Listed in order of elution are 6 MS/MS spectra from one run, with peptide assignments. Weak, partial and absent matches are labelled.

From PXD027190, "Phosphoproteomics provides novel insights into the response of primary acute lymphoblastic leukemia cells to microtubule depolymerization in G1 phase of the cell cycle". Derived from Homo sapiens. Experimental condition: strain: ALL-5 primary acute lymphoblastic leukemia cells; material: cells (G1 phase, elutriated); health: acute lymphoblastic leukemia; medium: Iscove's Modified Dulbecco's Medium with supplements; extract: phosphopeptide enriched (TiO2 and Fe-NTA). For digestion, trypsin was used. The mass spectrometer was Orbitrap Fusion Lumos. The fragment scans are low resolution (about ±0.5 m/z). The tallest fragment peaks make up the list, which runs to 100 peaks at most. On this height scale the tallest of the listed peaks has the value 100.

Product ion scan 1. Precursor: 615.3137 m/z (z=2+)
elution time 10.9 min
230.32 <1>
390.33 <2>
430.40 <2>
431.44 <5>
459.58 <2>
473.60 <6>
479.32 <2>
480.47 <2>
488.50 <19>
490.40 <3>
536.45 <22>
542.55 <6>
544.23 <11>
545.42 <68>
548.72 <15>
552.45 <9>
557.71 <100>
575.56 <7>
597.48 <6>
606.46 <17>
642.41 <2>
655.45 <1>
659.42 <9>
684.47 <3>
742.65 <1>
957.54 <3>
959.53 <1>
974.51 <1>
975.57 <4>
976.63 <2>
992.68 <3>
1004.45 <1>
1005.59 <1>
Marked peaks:
| m/z | ion |
|---|---|
| 479.32 | b8-H3PO4++ |
| 542.55 | b3-H3PO4 |
| 606.46 | precursor-H2O++ |
| 655.45 | b4-H3PO4 |
| 659.42 | y7-H3PO4 |
| 957.54 | b8-H3PO4 |
Likeliest peptide: [+229.1629]-SRS[+79.9663]LSGTGR [40%]; [+229.1629]-SRSLS[+79.9663]GTGR [30%]; [+229.1629]-S[+79.9663]RSLSGTGR [15%]
The doubt is over which residue is modified.

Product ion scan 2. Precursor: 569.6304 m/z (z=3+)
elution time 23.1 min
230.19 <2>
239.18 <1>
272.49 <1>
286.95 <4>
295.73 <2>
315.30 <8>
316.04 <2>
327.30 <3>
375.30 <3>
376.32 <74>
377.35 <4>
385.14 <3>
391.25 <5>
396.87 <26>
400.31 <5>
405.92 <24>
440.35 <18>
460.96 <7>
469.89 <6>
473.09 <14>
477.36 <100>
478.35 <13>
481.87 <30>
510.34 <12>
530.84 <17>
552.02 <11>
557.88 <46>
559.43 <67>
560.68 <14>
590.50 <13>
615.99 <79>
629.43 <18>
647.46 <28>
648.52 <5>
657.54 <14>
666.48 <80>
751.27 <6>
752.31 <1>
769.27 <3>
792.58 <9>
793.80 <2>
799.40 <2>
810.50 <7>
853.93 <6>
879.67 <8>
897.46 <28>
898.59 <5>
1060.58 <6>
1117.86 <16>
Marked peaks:
| m/z | ion |
|---|---|
| 295.73 | y3++ |
| 376.32 | y1 or a2 |
| 385.14 | b5++ |
| 396.87 | y5-H2O++ |
| 400.31 | b6-H3PO4++ |
| 405.92 | y5++ |
| 440.35 | b6-H2O++ |
| 460.96 | y6-H2O++ |
| 469.89 | y6++ |
| 477.36 | y2 |
| 478.35 | y2 M+1 |
| 481.87 | b7-H3PO4++ |
| 510.34 | b8-H3PO4++ |
| 530.84 | b7++ |
| 559.43 | b8++ |
| 590.50 | y3 |
| 615.99 | b9++ |
| 629.43 | y4-H2O |
| 647.46 | y4 |
| 648.52 | y4 M+1 |
| 657.54 | b10-H2O++ |
| 666.48 | b10++ |
| 751.27 | b5-H2O |
| 752.31 | b5-H2O M+1 |
| 769.27 | b5 |
| 792.58 | y5-H2O |
| 799.40 | b6-H3PO4 |
| 810.50 | y5 |
| 897.46 | b6 |
| 898.59 | b6 M+1 |
| 1060.58 | b7 |
Likeliest peptide: [+229.1629]-SSS[+79.9663]PTQYGLTK[+229.1629] [60%]; [+229.1629]-SS[+79.9663]SPTQYGLTK[+229.1629] [25%]; [+229.1629]-S[+79.9663]SSPTQYGLTK[+229.1629] [15%]
The doubt is over which residue is modified.

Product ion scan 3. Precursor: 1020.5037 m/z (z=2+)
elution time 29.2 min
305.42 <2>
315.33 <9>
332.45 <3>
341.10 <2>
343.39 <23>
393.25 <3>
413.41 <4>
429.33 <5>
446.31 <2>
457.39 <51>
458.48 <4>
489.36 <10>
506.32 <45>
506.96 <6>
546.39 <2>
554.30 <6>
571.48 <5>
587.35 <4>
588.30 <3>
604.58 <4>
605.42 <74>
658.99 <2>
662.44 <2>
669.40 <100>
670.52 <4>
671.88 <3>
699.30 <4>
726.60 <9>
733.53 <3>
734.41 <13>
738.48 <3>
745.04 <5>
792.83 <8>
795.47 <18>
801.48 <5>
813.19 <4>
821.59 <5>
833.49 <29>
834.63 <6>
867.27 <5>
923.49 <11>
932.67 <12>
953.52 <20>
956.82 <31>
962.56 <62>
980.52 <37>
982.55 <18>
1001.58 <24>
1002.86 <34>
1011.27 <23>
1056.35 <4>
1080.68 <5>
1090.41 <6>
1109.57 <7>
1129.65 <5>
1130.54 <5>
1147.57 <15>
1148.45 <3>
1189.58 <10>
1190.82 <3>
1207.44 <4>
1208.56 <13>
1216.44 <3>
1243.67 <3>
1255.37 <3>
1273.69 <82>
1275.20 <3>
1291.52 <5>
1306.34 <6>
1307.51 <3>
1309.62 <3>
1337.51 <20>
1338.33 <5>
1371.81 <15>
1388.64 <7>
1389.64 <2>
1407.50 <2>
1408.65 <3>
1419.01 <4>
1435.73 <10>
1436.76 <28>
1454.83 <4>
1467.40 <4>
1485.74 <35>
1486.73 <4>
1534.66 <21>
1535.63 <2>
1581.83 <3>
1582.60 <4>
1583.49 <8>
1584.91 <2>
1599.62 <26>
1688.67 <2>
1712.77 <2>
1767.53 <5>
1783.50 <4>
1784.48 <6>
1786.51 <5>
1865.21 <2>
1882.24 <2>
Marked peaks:
| m/z | ion |
|---|---|
| 315.33 | a1 |
| 343.39 | b1 |
| 429.33 | a2 |
| 457.39 | b2 |
| 458.48 | b2 M+1 |
| 489.36 | y4-NH3 |
| 506.32 | y4 |
| 554.30 | b3 |
| 587.35 | y5-H2O |
| 605.42 | y5 |
| 669.40 | b4 |
| 670.52 | b4 M+1 |
| 726.60 | b5 |
| 734.41 | y6 |
| 795.47 | b6-H3PO4 |
| 833.49 | y7 |
| 834.63 | y7 M+1 |
| 923.49 | b7-H3PO4 |
| 932.67 | y8 |
| 1001.58 | y9-H2O |
| 1011.27 | precursor-H2O++ |
| 1109.57 | b9-H3PO4 |
| 1129.65 | y10-H2O |
| 1147.57 | y10 |
| 1148.45 | y10 M+1 |
| 1189.58 | b9-H2O |
| 1208.56 | b10-H3PO4 |
| 1273.69 | y12-H3PO4 |
| 1371.81 | y12 |
| 1388.64 | y13-H3PO4 |
| 1389.64 | y13-H3PO4 M+1 |
| 1435.73 | b11 |
| 1436.76 | b12-H3PO4 |
| 1485.74 | y14-H3PO4 |
| 1534.66 | b12 |
| 1535.63 | b12 M+1 |
Likeliest peptide: [+229.1629]-INPDGS[+79.9663]QSVVEVPYAR [95%]

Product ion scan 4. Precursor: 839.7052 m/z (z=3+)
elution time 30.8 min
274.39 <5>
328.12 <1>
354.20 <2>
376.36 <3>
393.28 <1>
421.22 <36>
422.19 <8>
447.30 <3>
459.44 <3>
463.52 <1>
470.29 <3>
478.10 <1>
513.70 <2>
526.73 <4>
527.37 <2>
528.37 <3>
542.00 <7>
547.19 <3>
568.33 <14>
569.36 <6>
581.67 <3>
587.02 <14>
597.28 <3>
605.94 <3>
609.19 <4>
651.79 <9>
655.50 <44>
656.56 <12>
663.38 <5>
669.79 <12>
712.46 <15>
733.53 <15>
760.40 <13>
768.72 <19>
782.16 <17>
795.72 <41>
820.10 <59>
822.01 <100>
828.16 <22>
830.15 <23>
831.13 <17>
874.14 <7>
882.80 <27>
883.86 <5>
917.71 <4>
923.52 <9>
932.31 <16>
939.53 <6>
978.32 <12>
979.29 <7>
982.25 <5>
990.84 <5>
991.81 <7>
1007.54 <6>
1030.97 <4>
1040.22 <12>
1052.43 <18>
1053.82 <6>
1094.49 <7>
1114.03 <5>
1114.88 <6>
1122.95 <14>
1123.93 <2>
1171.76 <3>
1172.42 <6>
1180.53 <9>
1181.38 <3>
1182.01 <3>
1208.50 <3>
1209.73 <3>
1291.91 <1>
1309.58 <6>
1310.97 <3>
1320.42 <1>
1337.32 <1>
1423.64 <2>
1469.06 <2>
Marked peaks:
| m/z | ion |
|---|---|
| 274.39 | y2 |
| 421.22 | y3 |
| 422.19 | y3 M+1 |
| 459.44 | b2 |
| 528.37 | b3-H3PO4 |
| 568.33 | y4 |
| 569.36 | y4 M+1 |
| 609.19 | b3-NH3 |
| 655.50 | y5 or b9++ |
| 663.38 | b10-H3PO4++ |
| 712.46 | b10++ |
| 733.53 | y12++ |
| 882.80 | b14-H3PO4++ or y15++ |
| 932.31 | b14++ |
| 939.53 | b6 |
| 1007.54 | y8 |
| 1040.22 | b16-H2O++ |
| 1052.43 | b7 |
| 1094.49 | y9 |
| 1122.95 | b18-H3PO4++ or b17++ |
| 1180.53 | b8 |
| 1181.38 | b8 M+1 |
| 1208.50 | y10 |
| 1309.58 | b9 |
| 1423.64 | b10 |
Likeliest peptide: [+229.1629]-TQS[+79.9663]QQGLQENSS[+79.9663]GQSFFVR [40%]; [+229.1629]-TQS[+79.9663]QQGLQENSSGQS[+79.9663]FFVR [20%]; [+229.1629]-T[+79.9663]QSQQGLQENSS[+79.9663]GQSFFVR [15%]; [+229.1629]-TQS[+79.9663]QQGLQENS[+79.9663]SGQSFFVR [15%]
The doubt is over which residue is modified.

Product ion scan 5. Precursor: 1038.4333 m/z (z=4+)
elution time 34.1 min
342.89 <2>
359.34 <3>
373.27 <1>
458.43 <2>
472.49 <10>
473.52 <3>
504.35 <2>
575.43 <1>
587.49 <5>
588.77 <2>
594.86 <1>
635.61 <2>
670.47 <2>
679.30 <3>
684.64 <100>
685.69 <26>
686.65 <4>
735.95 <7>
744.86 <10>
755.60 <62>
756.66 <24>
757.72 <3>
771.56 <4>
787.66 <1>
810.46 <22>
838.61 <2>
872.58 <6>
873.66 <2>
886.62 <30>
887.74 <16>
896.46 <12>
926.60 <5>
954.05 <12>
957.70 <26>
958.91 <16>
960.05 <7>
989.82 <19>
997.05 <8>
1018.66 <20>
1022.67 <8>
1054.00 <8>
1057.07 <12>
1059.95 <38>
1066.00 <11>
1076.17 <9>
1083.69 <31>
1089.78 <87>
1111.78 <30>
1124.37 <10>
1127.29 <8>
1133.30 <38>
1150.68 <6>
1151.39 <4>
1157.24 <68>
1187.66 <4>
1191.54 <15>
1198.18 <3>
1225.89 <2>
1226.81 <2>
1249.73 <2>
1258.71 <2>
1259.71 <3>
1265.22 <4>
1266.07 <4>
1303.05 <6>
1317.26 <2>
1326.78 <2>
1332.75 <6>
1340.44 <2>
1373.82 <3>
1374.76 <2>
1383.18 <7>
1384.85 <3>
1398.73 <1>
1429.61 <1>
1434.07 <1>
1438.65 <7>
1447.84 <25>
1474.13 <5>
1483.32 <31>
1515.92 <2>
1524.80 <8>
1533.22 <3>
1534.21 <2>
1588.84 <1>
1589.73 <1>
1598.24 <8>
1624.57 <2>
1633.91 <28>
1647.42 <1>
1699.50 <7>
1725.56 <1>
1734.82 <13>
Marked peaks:
| m/z | ion |
|---|---|
| 359.34 | y3 |
| 458.43 | b2 |
| 472.49 | y4 |
| 473.52 | y4 M+1 |
| 684.64 | y6 |
| 685.69 | y6 M+1 |
| 755.60 | y7 |
| 756.66 | y7 M+1 |
| 771.56 | b5 |
| 872.58 | b6 |
| 873.66 | b6 M+1 |
| 886.62 | y8 |
| 887.74 | y8 M+1 |
| 957.70 | y9 |
| 1083.69 | y20++ |
| 1187.66 | y11 |
| 1225.89 | b20-H3PO4++ |
| 1258.71 | y12 |
| 1373.82 | b22-H2O++ |
| 1533.22 | b25++ |
Likeliest peptide: [+229.1629]-IDEPSTPYHS[+79.9663]MMGDDEDAC[+57.0215]SDTEATEAMAPDILAR [35%]; [+229.1629]-IDEPSTPYHSMMGDDEDAC[+57.0215]S[+79.9663]DTEATEAMAPDILAR [30%]; [+229.1629]-IDEPSTPY[+79.9663]HSMMGDDEDAC[+57.0215]SDTEATEAMAPDILAR [15%]; [+229.1629]-IDEPST[+79.9663]PYHSMMGDDEDAC[+57.0215]SDTEATEAMAPDILAR [5%]
The doubt is over which residue is modified.

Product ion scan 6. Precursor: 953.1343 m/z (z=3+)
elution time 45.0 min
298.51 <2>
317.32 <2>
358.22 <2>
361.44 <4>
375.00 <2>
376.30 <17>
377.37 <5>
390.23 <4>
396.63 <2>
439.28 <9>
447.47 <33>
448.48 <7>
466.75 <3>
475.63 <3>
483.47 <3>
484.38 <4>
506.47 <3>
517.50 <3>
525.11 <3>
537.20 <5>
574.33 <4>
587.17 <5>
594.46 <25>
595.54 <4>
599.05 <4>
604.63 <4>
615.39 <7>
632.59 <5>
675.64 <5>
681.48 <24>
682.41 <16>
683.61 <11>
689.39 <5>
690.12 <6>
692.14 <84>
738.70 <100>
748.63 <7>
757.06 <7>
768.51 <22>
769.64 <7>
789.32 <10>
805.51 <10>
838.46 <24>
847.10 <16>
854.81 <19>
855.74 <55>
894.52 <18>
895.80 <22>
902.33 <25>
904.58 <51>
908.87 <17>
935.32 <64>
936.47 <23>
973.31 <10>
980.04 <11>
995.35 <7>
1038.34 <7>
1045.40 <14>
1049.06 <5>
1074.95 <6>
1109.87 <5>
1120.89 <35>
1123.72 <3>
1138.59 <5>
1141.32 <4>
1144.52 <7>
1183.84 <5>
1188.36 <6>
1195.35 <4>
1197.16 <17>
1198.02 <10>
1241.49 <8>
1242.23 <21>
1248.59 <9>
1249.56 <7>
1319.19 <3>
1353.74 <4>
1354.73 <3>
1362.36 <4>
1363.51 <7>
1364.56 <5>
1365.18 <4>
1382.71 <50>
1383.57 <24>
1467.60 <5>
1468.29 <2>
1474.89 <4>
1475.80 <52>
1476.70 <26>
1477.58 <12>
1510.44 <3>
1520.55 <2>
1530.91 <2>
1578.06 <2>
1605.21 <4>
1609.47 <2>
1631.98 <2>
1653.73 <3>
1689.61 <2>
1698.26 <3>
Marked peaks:
| m/z | ion |
|---|---|
| 317.32 | a1 |
| 376.30 | y1 |
| 377.37 | y1 M+1 |
| 447.47 | y2 |
| 448.48 | y2 M+1 |
| 594.46 | y3 |
| 595.54 | y3 M+1 |
| 681.48 | y4 |
| 689.39 | b11-H3PO4++ |
| 692.14 | y11++ |
| 738.70 | b11++ |
| 748.63 | y12++ |
| 768.51 | y5 |
| 769.64 | y5 M+1 |
| 805.51 | y13++ |
| 902.33 | b6 |
| 973.31 | b7 |
| 980.04 | b16++ |
| 1045.40 | b17++ |
| 1197.16 | b20-H2O++ |
| 1248.59 | b9 |
| 1249.56 | b9 M+1 |
| 1382.71 | y11 |
| 1383.57 | y11 M+1 |
| 1474.89 | b12-H3PO4 |
| 1475.80 | b11 |
| 1476.70 | b11 M+1 |
Likeliest peptide: [+229.1629]-DSGS[+79.9663]FVAFQNIPGSELMSSFAK[+229.1629] [55%]; [+229.1629]-DS[+79.9663]GSFVAFQNIPGSELMSSFAK[+229.1629] [40%]
The doubt is over which residue is modified.